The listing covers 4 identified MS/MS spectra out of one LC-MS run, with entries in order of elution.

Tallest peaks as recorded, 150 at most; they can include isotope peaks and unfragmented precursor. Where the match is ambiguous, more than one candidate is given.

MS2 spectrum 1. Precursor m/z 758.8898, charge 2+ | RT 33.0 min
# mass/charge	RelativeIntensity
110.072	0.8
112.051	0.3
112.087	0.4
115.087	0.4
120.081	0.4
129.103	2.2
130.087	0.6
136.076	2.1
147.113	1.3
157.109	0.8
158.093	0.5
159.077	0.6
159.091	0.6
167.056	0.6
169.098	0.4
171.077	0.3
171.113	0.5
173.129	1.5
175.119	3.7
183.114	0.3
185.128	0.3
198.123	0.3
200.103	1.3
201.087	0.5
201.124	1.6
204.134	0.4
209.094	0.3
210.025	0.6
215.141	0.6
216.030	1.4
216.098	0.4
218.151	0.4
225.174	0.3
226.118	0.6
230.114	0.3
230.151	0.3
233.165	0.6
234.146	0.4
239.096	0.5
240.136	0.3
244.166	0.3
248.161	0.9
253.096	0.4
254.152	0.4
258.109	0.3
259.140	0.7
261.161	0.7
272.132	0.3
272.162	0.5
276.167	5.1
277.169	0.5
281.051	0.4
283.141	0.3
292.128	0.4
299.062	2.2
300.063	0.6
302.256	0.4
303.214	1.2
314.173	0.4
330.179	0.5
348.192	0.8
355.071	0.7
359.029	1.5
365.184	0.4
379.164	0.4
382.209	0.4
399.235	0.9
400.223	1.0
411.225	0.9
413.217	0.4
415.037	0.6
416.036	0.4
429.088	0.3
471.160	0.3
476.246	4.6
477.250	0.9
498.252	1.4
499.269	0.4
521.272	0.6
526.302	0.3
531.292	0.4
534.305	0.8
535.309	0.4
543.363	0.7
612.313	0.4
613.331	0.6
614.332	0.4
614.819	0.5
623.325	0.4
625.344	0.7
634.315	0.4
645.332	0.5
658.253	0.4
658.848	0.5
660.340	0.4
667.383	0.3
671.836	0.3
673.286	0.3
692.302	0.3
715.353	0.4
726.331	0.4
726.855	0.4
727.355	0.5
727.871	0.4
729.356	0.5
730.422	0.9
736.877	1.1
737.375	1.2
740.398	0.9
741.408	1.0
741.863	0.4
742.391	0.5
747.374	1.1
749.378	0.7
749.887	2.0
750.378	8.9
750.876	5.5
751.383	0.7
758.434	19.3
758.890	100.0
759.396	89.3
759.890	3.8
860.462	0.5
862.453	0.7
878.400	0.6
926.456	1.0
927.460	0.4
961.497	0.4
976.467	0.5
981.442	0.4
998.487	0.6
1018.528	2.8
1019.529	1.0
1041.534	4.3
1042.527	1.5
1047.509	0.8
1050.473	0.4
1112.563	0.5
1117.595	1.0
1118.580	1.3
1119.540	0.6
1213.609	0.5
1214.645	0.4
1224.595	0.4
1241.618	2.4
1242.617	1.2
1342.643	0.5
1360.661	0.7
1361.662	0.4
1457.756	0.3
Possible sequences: {"RLEAAGLTNDAETR": "99%"}
Formula: C61H105N21O24
Monoisotopic mass: 1515.7641 Da
Precursor error: +0.6 ppm
Peak annotations: y1 +R (175.12); y2 +T (276.17); y4 +AE (476.25); y9 (976.47); y10 +A (1047.51); y13 +LEA (1360.66); b3 +RLE (399.24); b10 (1041.53); b10^2 (521.27); b11 +A (1112.56); b12 +E (1241.62); b13 +T (1342.64); b13^2 (671.84); y1-H2O (157.11); y1-NH3 (158.09); y2-NH3 (259.14); b3-NH3 (382.21); b12-NH3 (1224.60); b12-H2O^2 (612.31); precursor-H2O^2 (749.89); precursor-NH3^2 (750.38); precursor^2 (758.89); internal AAG (200.10); internal GLT-H2O (254.15); internal GLT (272.16); internal LEA (314.17); immonium R-NH3 (112.09); y2 iso1 (277.17); y4 iso1 (477.25); precursor-NH3^2 iso1 (750.88); precursor-NH3^2 iso2 (751.38); precursor^2 iso1 (759.40); b12 iso1 (1242.62); y13 iso1 (1361.66)

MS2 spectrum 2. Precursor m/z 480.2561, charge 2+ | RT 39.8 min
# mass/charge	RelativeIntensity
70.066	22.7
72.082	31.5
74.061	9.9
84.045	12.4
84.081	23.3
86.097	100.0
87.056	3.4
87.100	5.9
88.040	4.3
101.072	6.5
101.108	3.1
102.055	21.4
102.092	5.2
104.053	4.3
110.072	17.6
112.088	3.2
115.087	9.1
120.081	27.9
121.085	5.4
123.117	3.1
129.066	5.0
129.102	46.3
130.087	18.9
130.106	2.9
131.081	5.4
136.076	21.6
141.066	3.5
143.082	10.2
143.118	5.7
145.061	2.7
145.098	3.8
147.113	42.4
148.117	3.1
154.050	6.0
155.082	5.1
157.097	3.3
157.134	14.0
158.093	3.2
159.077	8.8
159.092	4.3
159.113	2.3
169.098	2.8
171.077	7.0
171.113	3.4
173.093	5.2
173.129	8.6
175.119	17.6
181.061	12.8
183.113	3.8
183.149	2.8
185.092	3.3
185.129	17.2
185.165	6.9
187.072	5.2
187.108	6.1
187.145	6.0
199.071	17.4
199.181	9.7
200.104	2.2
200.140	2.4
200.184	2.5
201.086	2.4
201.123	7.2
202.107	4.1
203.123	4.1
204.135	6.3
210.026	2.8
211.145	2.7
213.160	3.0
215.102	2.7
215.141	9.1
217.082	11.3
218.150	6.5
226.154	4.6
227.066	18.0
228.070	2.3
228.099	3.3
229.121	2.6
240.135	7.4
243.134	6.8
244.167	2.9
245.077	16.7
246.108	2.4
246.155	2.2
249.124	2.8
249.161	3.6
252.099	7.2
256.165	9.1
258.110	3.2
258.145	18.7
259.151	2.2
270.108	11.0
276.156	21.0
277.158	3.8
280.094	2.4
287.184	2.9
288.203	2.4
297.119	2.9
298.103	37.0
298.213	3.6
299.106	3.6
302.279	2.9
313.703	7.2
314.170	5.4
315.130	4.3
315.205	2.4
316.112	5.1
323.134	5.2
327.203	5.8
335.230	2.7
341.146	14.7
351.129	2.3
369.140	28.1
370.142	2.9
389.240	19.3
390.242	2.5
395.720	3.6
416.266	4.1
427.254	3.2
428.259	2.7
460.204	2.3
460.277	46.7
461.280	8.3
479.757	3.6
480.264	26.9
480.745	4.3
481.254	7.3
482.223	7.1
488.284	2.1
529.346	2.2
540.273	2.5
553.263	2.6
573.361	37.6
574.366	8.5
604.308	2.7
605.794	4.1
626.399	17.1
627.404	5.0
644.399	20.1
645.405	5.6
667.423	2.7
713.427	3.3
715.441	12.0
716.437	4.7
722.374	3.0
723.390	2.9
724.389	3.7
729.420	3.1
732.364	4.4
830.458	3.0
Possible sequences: {"EDAALALEK": "99%"}
Formula: C41H70N10O16
Monoisotopic mass: 958.4971 Da
Precursor error: +0.5 ppm
Peak annotations: y1 +K (147.11); y2 +E (276.16); y3 +L (389.24); y4 +A (460.28); y5 +L (573.36); y5^2 (287.18); y6 +A (644.40); y7 +A (715.44); y8 +D (830.46); b2 +ED (245.08); b3 +A (316.11); y1-H2O (129.10); y1-NH3 (130.09); y2-H2O (258.15); b2-H2O (227.07); b3-H2O (298.10); b4-H2O (369.14); b5-H2O (482.22); b6-H2O (553.26); a1 (102.06); a2 (217.08); internal AA-CO (115.09); internal AA (143.08); internal AL-CO (157.13); internal DA-CO (159.08); internal AL (185.13); internal DA (187.07); internal LE-CO (215.14); internal LE (243.13); internal AAL (256.17); internal DAA (258.11); internal LAL (298.21); internal ALE (314.17); internal AALA (327.20); internal LALE (427.25); immonium E-H2O (84.05); immonium K-NH3 (84.08); immonium L/I (86.10); immonium D (88.04); immonium K (101.11); immonium L/I iso1 (87.10); y1-H2O iso1 (130.11); y1 iso1 (148.12); b2-H2O iso1 (228.07); y2-H2O iso1 (259.15); y2 iso1 (277.16); b3-H2O iso1 (299.11); b4-H2O iso1 (370.14); y3 iso1 (390.24); y4 iso1 (461.28); y5 iso1 (574.37); y6 iso1 (645.41)

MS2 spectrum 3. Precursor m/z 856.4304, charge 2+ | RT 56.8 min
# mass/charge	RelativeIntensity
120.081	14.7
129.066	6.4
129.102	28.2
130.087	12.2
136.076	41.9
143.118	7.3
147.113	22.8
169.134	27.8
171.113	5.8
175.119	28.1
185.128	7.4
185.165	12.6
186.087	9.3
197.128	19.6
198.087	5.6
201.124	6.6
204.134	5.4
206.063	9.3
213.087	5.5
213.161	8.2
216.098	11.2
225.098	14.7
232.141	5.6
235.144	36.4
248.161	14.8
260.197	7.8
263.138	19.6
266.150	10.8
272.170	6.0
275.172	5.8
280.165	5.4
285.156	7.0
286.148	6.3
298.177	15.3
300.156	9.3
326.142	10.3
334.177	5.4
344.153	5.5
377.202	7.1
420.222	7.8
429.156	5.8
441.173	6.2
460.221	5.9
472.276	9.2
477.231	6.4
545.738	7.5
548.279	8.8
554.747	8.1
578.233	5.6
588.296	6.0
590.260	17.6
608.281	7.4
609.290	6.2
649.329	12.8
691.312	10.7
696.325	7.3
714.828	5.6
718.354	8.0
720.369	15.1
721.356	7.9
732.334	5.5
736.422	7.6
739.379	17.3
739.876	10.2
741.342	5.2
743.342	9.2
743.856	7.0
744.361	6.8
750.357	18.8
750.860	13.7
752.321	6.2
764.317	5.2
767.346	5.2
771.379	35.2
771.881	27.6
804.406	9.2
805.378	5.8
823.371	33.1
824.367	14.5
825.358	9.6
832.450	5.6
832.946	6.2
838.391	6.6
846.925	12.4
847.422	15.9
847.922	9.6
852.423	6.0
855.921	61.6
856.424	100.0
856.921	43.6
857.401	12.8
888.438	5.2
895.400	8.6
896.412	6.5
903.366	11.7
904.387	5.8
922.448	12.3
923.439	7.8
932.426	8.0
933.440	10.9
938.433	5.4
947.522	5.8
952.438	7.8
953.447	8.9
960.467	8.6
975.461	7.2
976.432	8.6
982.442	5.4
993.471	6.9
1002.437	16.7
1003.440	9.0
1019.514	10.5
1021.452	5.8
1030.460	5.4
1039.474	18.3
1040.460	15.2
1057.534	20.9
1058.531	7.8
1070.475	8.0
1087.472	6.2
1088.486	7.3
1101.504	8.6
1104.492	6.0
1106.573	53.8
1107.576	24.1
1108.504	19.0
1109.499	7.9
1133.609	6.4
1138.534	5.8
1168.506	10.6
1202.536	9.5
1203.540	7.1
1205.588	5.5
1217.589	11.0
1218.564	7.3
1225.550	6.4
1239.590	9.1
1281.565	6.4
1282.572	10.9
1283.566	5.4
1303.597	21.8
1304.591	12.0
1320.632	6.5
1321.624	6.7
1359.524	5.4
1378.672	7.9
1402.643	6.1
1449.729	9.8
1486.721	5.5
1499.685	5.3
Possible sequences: {"VLPVTYSSLM[Oxidation]QSDAGK": "95%"}
Formula: C74H122N18O26S
Monoisotopic mass: 1710.8498 Da
Precursor error: -2.1 ppm
Peak annotations: y1 +K (147.11); y2 +G (204.13); y3 +A (275.17); y5 +SD (477.23); y7 +M[Oxidation]Q (752.32); y9 +SL (952.44); y10 +S (1039.47); y11 +Y (1202.54); y12 +T (1303.60); y13 +V (1402.64); y14^2 +P (750.36); b2 +VL (213.16); y1-H2O (129.10); y1-NH3 (130.09); y9-CH4SO (888.44); y10-H2O (1021.45); y11-CH4SO (1138.53); y12-CH4SO (1239.59); y14-CH4SO^2 (718.35); y14-H2O^2 (741.34); a2 (185.17); precursor-H2O^2 (847.42); immonium Y (136.08); y14^2 iso1 (750.86); precursor-H2O^2 iso1 (847.92); y9 iso1 (953.45); y11 iso1 (1203.54); y12 iso1 (1304.59)

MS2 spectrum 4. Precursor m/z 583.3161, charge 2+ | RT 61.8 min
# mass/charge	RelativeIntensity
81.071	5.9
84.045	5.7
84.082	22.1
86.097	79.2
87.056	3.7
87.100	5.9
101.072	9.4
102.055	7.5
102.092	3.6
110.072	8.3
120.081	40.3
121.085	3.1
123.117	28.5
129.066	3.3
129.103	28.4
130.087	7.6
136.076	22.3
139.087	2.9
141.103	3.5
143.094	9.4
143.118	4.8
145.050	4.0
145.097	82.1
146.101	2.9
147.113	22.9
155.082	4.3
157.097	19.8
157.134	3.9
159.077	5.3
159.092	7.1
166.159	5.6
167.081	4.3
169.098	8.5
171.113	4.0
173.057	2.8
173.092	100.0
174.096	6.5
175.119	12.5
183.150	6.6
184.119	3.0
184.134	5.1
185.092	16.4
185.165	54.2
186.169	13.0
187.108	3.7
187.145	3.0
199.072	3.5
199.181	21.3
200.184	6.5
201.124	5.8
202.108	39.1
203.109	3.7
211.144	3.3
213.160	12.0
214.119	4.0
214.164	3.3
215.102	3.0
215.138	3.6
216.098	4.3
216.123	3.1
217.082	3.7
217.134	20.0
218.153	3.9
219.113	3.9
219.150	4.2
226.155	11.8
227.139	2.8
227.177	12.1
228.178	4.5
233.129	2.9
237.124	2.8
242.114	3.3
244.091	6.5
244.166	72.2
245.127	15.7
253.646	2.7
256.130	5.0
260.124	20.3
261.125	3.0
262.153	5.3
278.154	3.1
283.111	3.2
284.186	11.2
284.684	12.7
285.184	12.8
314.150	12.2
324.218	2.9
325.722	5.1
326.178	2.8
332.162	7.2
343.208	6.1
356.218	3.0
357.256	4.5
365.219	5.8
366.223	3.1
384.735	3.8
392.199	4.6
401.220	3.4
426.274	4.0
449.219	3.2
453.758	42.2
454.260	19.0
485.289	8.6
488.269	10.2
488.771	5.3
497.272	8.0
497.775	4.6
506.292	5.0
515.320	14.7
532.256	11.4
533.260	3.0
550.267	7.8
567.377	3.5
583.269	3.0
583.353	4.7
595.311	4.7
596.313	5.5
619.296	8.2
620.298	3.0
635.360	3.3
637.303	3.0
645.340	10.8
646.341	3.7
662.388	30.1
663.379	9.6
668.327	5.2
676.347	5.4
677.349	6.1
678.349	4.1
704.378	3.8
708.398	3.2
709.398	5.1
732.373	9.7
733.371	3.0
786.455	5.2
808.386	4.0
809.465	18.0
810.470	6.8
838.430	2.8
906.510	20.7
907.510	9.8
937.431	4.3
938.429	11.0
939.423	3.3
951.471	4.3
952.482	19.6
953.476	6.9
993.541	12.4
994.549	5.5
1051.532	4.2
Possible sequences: {"TASPFFGTIPK": "99%"}
Formula: C56H84N12O15
Monoisotopic mass: 1164.6179 Da
Precursor error: -0.2 ppm
Peak annotations: y1 +K (147.11); y2 +P (244.17); y5 +GTI (515.32); y6 +F (662.39); y8 +PF (906.51); y8^2 (453.76); y9 +S (993.54); y9^2 (497.27); b2 +TA (173.09); b3 +S (260.12); y1-H2O (129.10); y1-NH3 (130.09); y2-H2O (226.16); y2-NH3 (227.14); y9-H2O^2 (488.27); b2-H2O (155.08); b3-H2O (242.11); a2 (145.10); internal SP-CO (157.10); internal AS (159.08); internal SP-H2O (167.08); internal IP-CO (183.15); internal SP (185.09); internal TI-CO (187.15); internal IP (211.14); internal TI (215.14); internal PF-CO (217.13); internal PF (245.13); internal ASP (256.13); internal SPF-H2O (314.15); internal SPF (332.16); internal PFF (392.20); internal PFFG (449.22); internal PFFGT (550.27); immonium K-NH3 (84.08); immonium L/I (86.10); immonium F (120.08); immonium L/I iso1 (87.10); immonium F iso1 (121.09); a2 iso1 (146.10); b2 iso1 (174.10); b3 iso1 (261.13); y8^2 iso1 (454.26); y9-H2O^2 iso1 (488.77); y9^2 iso1 (497.78); y8 iso1 (907.51); y9 iso1 (994.55)

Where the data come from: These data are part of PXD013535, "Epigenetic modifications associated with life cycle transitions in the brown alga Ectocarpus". The biological material was derived from Ectocarpus siliculosus. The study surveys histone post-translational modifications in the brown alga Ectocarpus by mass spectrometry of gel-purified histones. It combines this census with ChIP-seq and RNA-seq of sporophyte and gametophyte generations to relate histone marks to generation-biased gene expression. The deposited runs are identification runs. The sample: strain: Ec32; material: histones from isolated nuclei; extract: acid-extracted histones, SDS-PAGE gel band, protease digest. Digestion: trypsin. MS2 spectra: HCD, acquired on Q Exactive HF-X.